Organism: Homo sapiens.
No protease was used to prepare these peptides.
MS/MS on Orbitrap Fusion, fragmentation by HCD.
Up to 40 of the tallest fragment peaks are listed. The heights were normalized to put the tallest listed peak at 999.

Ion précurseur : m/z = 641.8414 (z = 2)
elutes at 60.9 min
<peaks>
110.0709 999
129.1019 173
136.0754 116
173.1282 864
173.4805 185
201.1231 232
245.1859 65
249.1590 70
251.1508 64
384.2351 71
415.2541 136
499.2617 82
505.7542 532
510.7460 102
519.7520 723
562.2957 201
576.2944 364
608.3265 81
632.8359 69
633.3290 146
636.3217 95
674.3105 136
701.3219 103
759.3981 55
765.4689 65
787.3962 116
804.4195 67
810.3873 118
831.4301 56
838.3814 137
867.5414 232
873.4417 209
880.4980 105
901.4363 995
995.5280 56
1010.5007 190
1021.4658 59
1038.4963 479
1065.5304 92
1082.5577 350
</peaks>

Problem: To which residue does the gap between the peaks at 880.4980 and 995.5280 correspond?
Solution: Delta = 115.0300; match: aspartate (D) (residue mass 115.0269).

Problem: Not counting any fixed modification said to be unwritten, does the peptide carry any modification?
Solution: No reportable modification.

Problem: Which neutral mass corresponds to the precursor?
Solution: Take the m/z, subtract 1.00728, multiply what remains by 2, and you get 1281.668 Da.

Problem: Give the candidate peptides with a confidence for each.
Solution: SLSDDRLNHLL, probability 99%

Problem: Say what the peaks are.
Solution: H immonium 110.0709 | a2 173.1282 | b2 201.1231 | y2 245.1859 | internal-HL 251.1508 | internal-RLN 384.2351 | internal-DRLN 499.2617 | b9-H2O++ 510.7460 | b9++ 519.7520 | b10++ 576.2944 | precursor-H2O++ 632.8359 | precursor-NH3++ 633.3290 | b6 674.3105 | a7 759.3981 | y6 765.4689 | b7 787.3962 | a8 873.4417 | y7 880.4980 | b8 901.4363 | y8 995.5280 | a9 1010.5007 | b9-NH3 1021.4658 | b9 1038.4963 | y9-NH3 1065.5304 | y9 1082.5577

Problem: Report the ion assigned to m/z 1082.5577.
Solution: The signal at m/z 1082.5577 corresponds to y9, namely the last 9 residues (SDDRLNHLL), charge 1+.

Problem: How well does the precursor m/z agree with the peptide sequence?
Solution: Error in ppm: +0.4 (calculated m/z 641.8411).